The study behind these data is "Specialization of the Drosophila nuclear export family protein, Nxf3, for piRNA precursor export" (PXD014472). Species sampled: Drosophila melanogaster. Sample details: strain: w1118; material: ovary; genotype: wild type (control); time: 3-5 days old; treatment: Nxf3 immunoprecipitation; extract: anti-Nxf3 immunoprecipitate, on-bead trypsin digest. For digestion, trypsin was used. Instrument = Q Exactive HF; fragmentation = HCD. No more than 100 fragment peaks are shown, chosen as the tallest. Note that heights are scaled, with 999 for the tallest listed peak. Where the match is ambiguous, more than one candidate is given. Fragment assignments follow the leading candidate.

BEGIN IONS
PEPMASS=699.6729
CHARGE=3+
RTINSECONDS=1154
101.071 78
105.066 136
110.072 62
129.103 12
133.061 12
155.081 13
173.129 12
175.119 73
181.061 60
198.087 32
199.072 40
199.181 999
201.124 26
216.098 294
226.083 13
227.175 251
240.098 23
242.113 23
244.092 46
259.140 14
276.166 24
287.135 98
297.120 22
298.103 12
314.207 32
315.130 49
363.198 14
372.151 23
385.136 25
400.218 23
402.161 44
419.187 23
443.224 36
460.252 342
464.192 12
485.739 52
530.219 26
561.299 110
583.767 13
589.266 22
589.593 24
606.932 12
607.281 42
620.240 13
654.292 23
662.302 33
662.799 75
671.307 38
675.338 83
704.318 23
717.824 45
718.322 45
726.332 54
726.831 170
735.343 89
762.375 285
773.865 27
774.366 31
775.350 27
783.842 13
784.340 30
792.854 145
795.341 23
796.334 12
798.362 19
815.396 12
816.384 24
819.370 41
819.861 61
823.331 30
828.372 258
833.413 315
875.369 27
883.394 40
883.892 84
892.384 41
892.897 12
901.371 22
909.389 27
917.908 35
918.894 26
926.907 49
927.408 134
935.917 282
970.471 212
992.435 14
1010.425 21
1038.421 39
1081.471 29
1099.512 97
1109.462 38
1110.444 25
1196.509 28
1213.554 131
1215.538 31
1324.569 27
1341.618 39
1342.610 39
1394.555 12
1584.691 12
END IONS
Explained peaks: 101.071: immonium Q; 110.072: immonium H; 173.129: internal IS-CO; 175.119: y1; 198.087: internal SQ-H2O; 199.181: a2; 201.124: internal IS; 216.098: internal SQ; 227.175: b2; 244.092: internal DQ; 259.140: y2-NH3; 276.166: y2; 287.135: internal SQA; 314.207: b3; 315.130: internal QAD; 363.198: y3; 372.151: internal DQQ; 400.218: internal ISQA; 402.161: internal SQAD; 443.224: y4-NH3; 460.252: y4; 485.739: y9++; 561.299: y5; 607.281: y11++; 662.302: y12-H2O++; 662.799: y12-NH3++; 671.307: y12++; 675.338: y6; 726.332: y13-H2O++; 726.831: y13-NH3++; 735.343: y13++; 762.375: y7; 783.842: y14-H2O++; 784.340: y14-NH3++; 792.854: y14++; 815.396: y8-H2O; 816.384: y8-NH3; 819.861: y15-NH3++; 828.372: y15++; 833.413: y8; 883.394: y16-H2O++; 883.892: y16-NH3++; 926.907: y17-H2O++; 927.408: y17-NH3++; 935.917: y17++; 970.471: y9; 1099.512: y10; 1213.554: y11; 1341.618: y12; 1342.610: y12 13C; 1584.691: y14
Proposed sequence: LISQADQQNEHASNTPSTR
Confidence: very high, 99%
Modifications: none
Precursor mass error: +4.1 ppm
Matched intensity: 81%
Bonds covered: 17 of 18
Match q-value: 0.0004
Neutral mass: 2095.997 Da
Residues whose order the peaks leave open: none